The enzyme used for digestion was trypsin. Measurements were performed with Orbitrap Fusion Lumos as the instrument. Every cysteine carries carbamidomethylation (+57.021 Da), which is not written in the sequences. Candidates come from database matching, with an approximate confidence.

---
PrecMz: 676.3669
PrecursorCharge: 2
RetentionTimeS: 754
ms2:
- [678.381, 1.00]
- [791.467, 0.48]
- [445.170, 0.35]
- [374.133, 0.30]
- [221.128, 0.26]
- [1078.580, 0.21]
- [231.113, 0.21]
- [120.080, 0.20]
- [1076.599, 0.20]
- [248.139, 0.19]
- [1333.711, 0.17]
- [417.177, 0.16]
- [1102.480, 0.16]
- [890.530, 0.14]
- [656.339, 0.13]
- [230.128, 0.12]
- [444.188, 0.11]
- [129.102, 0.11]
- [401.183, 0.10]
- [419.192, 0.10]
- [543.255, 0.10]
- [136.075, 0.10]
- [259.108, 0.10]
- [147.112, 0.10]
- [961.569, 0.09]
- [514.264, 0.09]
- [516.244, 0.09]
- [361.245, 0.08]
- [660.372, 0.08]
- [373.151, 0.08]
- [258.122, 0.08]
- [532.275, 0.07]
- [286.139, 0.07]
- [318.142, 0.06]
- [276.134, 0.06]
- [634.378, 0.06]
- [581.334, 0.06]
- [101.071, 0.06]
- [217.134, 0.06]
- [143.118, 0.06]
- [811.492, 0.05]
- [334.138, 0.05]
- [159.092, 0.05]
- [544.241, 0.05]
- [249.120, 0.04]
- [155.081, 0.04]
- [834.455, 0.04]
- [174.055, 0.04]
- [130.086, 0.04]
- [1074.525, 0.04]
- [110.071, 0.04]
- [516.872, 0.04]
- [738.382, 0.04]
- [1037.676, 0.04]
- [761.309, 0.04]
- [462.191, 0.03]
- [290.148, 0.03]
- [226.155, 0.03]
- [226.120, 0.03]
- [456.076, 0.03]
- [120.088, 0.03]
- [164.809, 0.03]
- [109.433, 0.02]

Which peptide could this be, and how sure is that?
QFDAVLPGYTLK (confidence 99%)

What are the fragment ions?
a1	101.071
immonium F	120.080
y1-H2O	129.102
y1-NH3	130.086
immonium Y	136.075
y1	147.112
internal PG	155.081
a2	248.139
b2-H2O	258.122
b2-NH3	259.108
b2	276.134
internal DAV	286.139
internal PGY	318.142
internal FDA	334.138
y3	361.245
b3-H2O	373.151
b3-NH3	374.133
internal PGYT	419.192
b4-H2O	444.188
b4-NH3	445.170
b4	462.191
internal PGYTL	532.275
b5-H2O	543.255
b5-NH3	544.241
y5	581.334
b6-H2O	656.339
y6-H2O	660.372
y6	678.381
y7	791.467
y8	890.530
y9	961.569
b10-H2O	1074.525
y10	1076.599

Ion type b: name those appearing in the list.
b2 and b4.